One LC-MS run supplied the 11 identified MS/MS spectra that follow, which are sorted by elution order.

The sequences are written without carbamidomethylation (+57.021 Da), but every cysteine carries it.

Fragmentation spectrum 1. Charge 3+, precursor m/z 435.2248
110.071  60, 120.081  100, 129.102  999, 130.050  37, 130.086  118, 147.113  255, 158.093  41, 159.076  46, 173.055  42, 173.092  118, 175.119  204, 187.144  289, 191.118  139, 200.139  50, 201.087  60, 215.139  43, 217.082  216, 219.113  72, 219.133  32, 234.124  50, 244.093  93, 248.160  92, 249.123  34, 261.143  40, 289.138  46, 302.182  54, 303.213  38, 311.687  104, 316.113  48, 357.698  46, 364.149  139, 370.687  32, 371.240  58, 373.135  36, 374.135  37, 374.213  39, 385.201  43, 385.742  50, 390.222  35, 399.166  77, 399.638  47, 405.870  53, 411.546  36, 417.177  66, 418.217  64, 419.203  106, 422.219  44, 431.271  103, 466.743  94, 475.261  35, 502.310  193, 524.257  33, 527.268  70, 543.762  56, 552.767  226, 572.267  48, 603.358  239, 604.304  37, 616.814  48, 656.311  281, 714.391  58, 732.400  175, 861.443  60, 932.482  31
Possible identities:
* AKGDAEETAQRK [0.99]
Chemical formula: C52H90N18O21
Precursor error: -0.2 ppm
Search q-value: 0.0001
From protein: Protein 4.1 (EPB41L2, A0A3Q1LWK1)
Residues: 125-136
Precursor neutral mass: 1302.653 Da
Marked peaks: 129.102 (y1-18), 147.113 (y1), 603.358 (y5), 552.767 (y10^2), 502.310 (y4), 732.400 (y6), 130.086 (y1-17), 431.271 (y3), 120.081 (b3-18^2), 466.743 (y8^2), 244.093 (int(GDA)), 861.443 (y7), 714.391 (y6-18), 543.762 (y10-18^2), 302.182 (y5^2), 200.139 (b2), 316.113 (int(DAE)), 572.267 (b6), 616.814 (y11^2), 357.698 (y6-18^2), 422.219 (y7-18^2), 303.213 (y2), 373.135 (int(GDAE)), 411.546 (y11^3), 524.257 (y9^2), 932.482 (y8)

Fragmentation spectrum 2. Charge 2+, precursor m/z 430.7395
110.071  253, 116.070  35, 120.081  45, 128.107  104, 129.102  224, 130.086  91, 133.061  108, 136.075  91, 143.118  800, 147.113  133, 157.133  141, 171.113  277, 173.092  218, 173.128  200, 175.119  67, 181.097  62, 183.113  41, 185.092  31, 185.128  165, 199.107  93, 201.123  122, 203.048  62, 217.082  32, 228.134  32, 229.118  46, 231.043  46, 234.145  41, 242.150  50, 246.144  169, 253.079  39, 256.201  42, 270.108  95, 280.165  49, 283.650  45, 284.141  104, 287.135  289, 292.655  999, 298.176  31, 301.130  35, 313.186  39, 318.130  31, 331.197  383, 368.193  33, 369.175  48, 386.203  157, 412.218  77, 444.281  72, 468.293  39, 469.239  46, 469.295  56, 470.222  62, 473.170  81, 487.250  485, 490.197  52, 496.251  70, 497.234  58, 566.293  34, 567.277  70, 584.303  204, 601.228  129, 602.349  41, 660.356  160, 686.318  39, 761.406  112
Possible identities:
* VTSEPSLK [0.90]
Chemical formula: C37H65N9O14
Precursor error: -0.8 ppm
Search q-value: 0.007
From protein: Microtubule associated protein 7 (MAP7, A0AAF6DLK6)
Residues: 424-431
Precursor neutral mass: 859.464 Da
Marked peaks: 129.102 (y1-18), 173.128 (a2), 660.356 (y6), 147.113 (y1), 201.123 (b2), 761.406 (y7), 130.086 (y1-17), 444.281 (y4), 183.113 (b2-18)

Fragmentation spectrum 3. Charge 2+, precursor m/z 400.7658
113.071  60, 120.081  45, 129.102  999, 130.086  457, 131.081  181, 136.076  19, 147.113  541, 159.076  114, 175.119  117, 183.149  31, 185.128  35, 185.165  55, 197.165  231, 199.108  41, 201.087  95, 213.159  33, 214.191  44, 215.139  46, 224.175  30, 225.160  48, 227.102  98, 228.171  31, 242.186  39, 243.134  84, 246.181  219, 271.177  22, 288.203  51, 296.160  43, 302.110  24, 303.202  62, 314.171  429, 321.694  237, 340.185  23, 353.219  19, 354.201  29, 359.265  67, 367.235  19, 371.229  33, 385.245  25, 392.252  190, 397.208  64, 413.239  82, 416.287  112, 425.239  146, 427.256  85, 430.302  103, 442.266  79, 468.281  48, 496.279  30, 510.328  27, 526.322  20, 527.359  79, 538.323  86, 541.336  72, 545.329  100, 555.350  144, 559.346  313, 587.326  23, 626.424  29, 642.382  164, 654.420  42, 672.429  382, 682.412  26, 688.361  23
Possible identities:
* KIEALVK [0.99]
Chemical formula: C37H69N9O10
Precursor error: +0.4 ppm
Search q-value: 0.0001
Precursor neutral mass: 799.517 Da
Marked peaks: 129.102 (y1-18), 147.113 (y1), 130.086 (y1-17), 314.171 (int(IEA)), 672.429 (y6), 559.346 (y5), 246.181 (y2), 392.252 (parent-17^2), 425.239 (b4-17), 555.350 (b5), 430.302 (y4), 201.087 (int(EA)), 538.323 (b5-17), 427.256 (int(IEAL)), 243.134 (int(IE)), 413.239 (int(EALV)), 442.266 (b4), 527.359 (a5), 541.336 (y5-18), 359.265 (y3), 185.165 (int(LV-28)), 225.160 (b2-17), 215.139 (int(IE-28)), 214.191 (a2), 296.160 (int(IEA-18)), 654.420 (b6), 242.186 (b2), 185.128 (int(AL)), 213.159 (int(LV)), 371.229 (b3), 228.171 (y2-18), 224.175 (b2-18), 354.201 (b3-17), 626.424 (a6), 353.219 (b3-18)

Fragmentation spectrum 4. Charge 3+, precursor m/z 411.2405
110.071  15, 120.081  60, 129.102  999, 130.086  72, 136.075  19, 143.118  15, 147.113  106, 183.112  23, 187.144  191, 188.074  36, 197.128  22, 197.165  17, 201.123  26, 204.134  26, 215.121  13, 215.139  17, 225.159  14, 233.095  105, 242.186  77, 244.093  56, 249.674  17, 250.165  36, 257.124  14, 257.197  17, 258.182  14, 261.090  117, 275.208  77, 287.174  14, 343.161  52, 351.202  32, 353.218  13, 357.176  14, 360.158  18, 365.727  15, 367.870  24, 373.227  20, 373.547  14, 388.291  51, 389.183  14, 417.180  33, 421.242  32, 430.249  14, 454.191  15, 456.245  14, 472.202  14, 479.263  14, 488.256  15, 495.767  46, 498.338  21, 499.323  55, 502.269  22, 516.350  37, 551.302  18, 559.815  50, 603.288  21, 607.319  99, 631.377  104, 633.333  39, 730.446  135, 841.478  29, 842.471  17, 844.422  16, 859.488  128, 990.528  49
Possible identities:
* LKMEVDQLKK [0.99]
Chemical formula: C54H98N14O16S
Precursor error: -0.7 ppm
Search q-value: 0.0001
From protein: Guanine nucleotide-binding protein G(T) subunit gamma-T1 (GNGT1, P02698)
Residues: 15-24
Precursor neutral mass: 1230.700 Da
Marked peaks: 129.102 (y1-18), 730.446 (y6), 859.488 (y7), 147.113 (y1), 631.377 (y5), 242.186 (b2), 275.208 (y2), 130.086 (y1-17), 499.323 (y4-17), 343.161 (int(VDQ)), 388.291 (y3), 559.815 (y9^2), 990.528 (y8), 495.767 (y8^2), 516.350 (y4), 250.165 (y4-17^2), 421.242 (y7-18^2), 841.478 (y7-18), 502.269 (b4), 498.338 (y4-18), 373.227 (b3), 360.158 (int(MEV)), 551.302 (y9-17^2), 257.197 (y2-18), 844.422 (b7), 365.727 (y6^2), 488.256 (int(KMEV)), 225.159 (b2-17), 456.245 (int(VDQL)), 389.183 (int(KME)), 472.202 (int(EVDQ)), 430.249 (y7^2), 373.547 (y9^3), 357.176 (int(DQL)), 258.182 (y2-17)

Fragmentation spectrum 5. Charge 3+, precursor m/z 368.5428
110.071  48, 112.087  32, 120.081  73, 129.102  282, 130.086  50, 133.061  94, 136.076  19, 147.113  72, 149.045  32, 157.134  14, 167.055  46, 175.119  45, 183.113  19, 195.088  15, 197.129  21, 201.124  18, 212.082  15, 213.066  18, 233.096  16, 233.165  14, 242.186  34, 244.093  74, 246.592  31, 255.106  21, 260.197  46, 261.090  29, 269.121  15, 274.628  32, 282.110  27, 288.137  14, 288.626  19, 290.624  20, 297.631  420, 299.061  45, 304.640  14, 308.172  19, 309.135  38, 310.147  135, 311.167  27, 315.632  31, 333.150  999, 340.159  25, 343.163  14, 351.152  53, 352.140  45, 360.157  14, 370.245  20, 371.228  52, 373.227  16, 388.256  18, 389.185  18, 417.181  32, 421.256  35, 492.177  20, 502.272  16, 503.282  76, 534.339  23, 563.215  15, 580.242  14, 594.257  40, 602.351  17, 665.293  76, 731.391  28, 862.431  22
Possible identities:
* LKMEVDQLK [0.90]
Chemical formula: C48H86N12O15S
Precursor error: +0.8 ppm
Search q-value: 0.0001
From protein: Guanine nucleotide-binding protein G(T) subunit gamma-T1 (GNGT1, P02698)
Residues: 15-23
Precursor neutral mass: 1102.607 Da
Marked peaks: 129.102 (y1-18), 503.282 (y4), 147.113 (y1), 371.228 (y3-17), 130.086 (y1-17), 260.197 (y2), 242.186 (b2), 731.391 (y6), 862.431 (y7), 370.245 (y3-18), 388.256 (y3), 602.351 (y5), 373.227 (b3), 502.272 (b4)

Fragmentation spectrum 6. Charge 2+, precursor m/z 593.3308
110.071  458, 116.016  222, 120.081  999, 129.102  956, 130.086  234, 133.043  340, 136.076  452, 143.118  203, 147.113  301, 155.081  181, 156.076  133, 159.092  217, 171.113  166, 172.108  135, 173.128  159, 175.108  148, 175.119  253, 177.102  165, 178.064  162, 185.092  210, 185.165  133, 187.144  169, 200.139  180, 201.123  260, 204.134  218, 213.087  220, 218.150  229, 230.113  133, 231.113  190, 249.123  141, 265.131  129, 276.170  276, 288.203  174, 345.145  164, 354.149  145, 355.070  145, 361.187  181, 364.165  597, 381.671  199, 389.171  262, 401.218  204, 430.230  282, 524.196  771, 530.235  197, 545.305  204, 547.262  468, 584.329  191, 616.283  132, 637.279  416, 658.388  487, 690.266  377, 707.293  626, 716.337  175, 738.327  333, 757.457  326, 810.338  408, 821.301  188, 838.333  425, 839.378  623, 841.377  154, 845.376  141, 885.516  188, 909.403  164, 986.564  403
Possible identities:
* QATQVLQEIR [0.90]
Chemical formula: C50H88N16O17
Precursor error: -3.6 ppm
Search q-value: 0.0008
From protein: Pleckstrin homology domain-containing family O member 2 (PLEKHO2, Q32LQ1)
Residues: 462-471
Precursor neutral mass: 1184.647 Da
Marked peaks: 658.388 (y5), 986.564 (y8), 757.457 (y6), 175.119 (y1), 545.305 (y4), 584.329 (parent-18^2), 885.516 (y7), 288.203 (y2), 172.108 (a2)

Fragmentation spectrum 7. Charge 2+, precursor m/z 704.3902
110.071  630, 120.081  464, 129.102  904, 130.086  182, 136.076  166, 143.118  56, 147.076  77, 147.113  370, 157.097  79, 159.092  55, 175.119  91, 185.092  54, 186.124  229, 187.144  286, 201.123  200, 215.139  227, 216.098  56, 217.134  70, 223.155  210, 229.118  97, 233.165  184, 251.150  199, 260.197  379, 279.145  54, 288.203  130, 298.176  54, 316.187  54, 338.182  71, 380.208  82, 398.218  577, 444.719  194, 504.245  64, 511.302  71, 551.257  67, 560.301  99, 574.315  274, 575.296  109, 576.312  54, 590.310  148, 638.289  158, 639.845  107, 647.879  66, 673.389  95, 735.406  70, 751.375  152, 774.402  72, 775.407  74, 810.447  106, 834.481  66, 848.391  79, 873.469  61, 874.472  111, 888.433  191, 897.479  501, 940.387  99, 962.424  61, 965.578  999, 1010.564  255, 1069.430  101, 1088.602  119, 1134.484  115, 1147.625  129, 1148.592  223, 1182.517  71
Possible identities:
* FIHISHLNADIK [0.99]
Chemical formula: C65H102N18O17
Precursor error: -0.8 ppm
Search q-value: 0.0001
From protein: NADH dehydrogenase [ubiquinone] 1 alpha subcomplex subunit 9, mitochondrial (NDUFA9, P34943)
Residues: 164-175
Precursor neutral mass: 1406.766 Da
Marked peaks: 129.102 (y1-18), 110.071 (imm(H)), 398.218 (b3), 897.479 (y8), 120.081 (imm(F)), 260.197 (y2), 147.113 (y1), 574.315 (y10^2), 1010.564 (y9), 1148.592 (b10), 223.155 (int(IH-28)), 201.123 (int(IS)), 251.150 (int(IH)), 233.165 (a2), 130.086 (y1-17), 1147.625 (y10), 810.447 (y7), 560.301 (y5), 229.118 (int(DI)), 673.389 (y6), 380.208 (b3-18), 511.302 (b4), 338.182 (int(HIS))

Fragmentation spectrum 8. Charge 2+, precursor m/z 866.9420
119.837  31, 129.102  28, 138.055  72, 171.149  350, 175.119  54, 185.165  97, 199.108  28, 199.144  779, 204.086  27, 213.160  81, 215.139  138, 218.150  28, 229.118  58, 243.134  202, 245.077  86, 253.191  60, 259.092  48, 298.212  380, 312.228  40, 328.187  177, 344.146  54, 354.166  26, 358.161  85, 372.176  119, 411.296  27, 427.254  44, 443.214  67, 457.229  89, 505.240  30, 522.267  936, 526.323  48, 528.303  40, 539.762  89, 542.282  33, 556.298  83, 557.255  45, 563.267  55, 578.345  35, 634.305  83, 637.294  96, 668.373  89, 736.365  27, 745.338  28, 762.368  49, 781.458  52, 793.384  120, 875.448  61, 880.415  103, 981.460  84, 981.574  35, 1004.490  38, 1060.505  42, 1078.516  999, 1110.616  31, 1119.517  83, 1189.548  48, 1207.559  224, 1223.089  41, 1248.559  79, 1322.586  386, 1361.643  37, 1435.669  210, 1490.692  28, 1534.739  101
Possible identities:
* VVVLDEPTSGVDPYSR [0.99]
Chemical formula: C76H121N19O27
Precursor error: +0.9 ppm
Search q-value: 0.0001
From protein: Retinal-specific phospholipid-transporting ATPase ABCA4 (ABCA4, F1MWM0)
Residues: 1082-1097
Precursor neutral mass: 1731.869 Da
Marked peaks: 1078.516 (y10), 522.267 (y4), 199.144 (b2), 1322.586 (y12), 298.212 (b3), 171.149 (a2), 1207.559 (y11), 1435.669 (y13), 328.187 (int(VLD)), 793.384 (y7), 880.415 (y8), 1534.739 (y14), 185.165 (int(VL-28)), 637.294 (y5), 457.229 (int(VLDE)), 539.762 (y10^2), 245.077 (int(DE)), 358.161 (int(LDE)), 981.460 (y9), 213.160 (int(VL)), 229.118 (int(LD)), 175.119 (y1), 526.323 (b5), 1189.548 (y11-18), 557.255 (int(PTSGVD)), 427.254 (int(VVLD)), 1060.505 (y10-18), 312.228 (int(VVL)), 505.240 (y4-17), 199.108 (int(PT)), 736.365 (y6), 411.296 (b4)

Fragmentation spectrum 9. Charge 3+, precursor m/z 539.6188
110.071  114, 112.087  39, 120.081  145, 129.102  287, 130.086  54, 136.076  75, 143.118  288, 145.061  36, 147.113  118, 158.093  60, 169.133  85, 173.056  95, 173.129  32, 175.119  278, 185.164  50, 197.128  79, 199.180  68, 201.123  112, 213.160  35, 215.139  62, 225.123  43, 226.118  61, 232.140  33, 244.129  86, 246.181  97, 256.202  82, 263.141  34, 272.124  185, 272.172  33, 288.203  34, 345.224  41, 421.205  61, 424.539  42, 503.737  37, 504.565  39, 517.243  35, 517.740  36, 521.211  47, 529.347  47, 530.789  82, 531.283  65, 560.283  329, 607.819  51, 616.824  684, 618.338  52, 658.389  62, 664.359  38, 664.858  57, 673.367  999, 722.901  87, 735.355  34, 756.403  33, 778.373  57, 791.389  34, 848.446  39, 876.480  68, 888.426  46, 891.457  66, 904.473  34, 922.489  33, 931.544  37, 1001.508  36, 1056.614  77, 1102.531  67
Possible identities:
* DGVLLSREECLLGR [0.99]
Chemical formula: C67H117N21O23S
Precursor error: -0.4 ppm
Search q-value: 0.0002
From protein: Tetraspanin-18 (TSPAN18, Q58CY8)
Residues: 185-198
Precursor neutral mass: 1615.835 Da
Marked peaks: 673.367 (y11^2), 616.824 (y10^2), 560.283 (y9^2), 175.119 (y1), 272.124 (b3), 201.123 (int(LS)), 173.056 (b2), 722.901 (y12^2), 244.129 (a3), 1102.531 (y9-17), 158.093 (y1-17), 664.858 (y11-17^2), 618.338 (y5), 607.819 (y10-18^2), 185.164 (int(VL-28)), 345.224 (y3), 112.087 (imm(R-17)), 664.359 (y11-18^2), 145.061 (a2), 213.160 (int(VL)), 232.140 (y2), 173.129 (int(LS-28))

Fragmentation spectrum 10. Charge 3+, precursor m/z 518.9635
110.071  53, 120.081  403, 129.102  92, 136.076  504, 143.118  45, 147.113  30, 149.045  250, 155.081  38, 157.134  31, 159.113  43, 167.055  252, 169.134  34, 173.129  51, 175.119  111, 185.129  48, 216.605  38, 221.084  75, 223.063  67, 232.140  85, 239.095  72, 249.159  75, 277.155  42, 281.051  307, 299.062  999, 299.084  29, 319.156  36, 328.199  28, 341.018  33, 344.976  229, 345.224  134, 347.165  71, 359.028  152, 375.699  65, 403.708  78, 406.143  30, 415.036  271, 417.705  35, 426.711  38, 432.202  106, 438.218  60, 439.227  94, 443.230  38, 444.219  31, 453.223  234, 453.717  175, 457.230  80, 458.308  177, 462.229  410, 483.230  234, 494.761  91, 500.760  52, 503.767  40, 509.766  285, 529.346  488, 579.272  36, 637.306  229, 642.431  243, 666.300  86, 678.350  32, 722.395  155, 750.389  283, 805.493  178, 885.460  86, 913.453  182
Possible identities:
* GRPGDPGLYLALLGR [0.99]
Chemical formula: C70H115N21O19
Precursor error: +0.6 ppm
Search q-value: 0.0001
From protein: Membrane-associated progesterone receptor component 1 (CYB5D2, E1BLU0)
Residues: 48-62
Precursor neutral mass: 1553.869 Da
Marked peaks: 136.076 (imm(Y)), 529.346 (y5), 750.389 (b8), 642.431 (y6), 483.230 (b5), 637.306 (b7), 913.453 (b9), 805.493 (y7), 458.308 (y4), 722.395 (a8), 345.224 (y3), 175.119 (y1), 885.460 (a9), 232.140 (y2), 457.230 (b9^2), 375.699 (b8^2), 319.156 (b7^2), 328.199 (y3-17)

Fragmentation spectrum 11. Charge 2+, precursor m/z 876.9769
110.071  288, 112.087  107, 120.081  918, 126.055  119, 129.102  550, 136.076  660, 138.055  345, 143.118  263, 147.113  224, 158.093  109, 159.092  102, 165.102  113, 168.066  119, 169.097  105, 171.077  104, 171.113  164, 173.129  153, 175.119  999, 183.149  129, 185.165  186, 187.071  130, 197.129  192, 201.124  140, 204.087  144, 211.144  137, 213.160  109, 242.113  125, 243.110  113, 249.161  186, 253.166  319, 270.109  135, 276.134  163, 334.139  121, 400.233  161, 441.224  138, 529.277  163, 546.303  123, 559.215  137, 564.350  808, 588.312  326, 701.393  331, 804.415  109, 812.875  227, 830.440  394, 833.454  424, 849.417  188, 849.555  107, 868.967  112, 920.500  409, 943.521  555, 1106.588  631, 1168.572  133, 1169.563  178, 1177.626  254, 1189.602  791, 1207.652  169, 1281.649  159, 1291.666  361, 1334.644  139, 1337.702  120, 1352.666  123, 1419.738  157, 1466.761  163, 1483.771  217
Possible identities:
* LRFEVFQPGDYIIR [0.90]
Chemical formula: C83H125N21O21
Precursor error: +1.9 ppm
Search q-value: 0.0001
Precursor neutral mass: 1751.939 Da
Marked peaks: 175.119 (y1), 120.081 (imm(F)), 564.350 (y4), 1189.602 (b10), 136.076 (imm(Y)), 833.454 (y7), 920.500 (b7), 253.166 (b2-17), 1483.771 (y12), 1207.652 (y10), 529.277 (b4-17), 276.134 (int(FQ)), 400.233 (b3-17), 1334.644 (b11-18), 270.109 (int(PGD)), 546.303 (b4), 1352.666 (b11), 158.093 (y1-17), 112.087 (imm(R-17))
Apparently also in the isolation window: DAFQNAYLELGGLGER, charge 2, m/z 876.93; its peaks: 187.071 (b2), 334.139 (b3), 588.312 (y6), 701.393 (y7), 830.440 (y8), 943.521 (y9), 1106.588 (y10), 1177.626 (y11), 1291.666 (y12)

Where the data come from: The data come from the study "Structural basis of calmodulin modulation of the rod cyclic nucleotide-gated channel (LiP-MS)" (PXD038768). Species sampled: Bos taurus. Sample conditions: material: rod outer segment membranes. Protein cleavage by trypsin. These are HCD spectra acquired on Orbitrap Exploris 480.